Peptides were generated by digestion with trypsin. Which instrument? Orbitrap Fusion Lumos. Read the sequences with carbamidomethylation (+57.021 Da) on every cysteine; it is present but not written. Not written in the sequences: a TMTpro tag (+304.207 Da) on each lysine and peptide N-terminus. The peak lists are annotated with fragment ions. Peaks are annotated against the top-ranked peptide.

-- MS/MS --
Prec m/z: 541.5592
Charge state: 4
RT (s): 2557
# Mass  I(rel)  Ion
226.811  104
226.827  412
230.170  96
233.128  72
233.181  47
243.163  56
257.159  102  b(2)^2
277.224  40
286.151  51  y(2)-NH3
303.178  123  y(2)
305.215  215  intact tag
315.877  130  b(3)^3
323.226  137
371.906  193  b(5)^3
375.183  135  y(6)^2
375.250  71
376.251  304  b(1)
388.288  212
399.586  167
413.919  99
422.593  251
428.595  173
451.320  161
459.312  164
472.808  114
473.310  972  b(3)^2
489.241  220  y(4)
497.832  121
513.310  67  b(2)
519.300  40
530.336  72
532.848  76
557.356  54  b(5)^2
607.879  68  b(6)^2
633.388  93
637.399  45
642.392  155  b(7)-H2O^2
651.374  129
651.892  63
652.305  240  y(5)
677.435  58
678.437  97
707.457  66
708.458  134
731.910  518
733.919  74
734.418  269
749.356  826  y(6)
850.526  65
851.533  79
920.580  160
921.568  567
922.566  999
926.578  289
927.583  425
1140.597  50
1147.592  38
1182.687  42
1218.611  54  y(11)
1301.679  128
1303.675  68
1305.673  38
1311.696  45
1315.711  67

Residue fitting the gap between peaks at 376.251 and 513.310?
The step is 137.059; histidine (H) has residue mass 137.059 and matches it.

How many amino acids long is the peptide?
14 residues.

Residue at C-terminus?
Arginine (R).

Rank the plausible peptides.
AHKPATSLPYGEQR, almost certain

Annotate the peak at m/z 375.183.
That's y(6)^2 at m/z 375.183, in other words the last 6 residues (PYGEQR), charge 2+.

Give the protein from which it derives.
Branched-chain amino acid transport system (livG, Q6MHZ6), residues 159 to 172.

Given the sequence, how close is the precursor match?
Referenced to the computed m/z of 541.5596, the error is -0.8 ppm.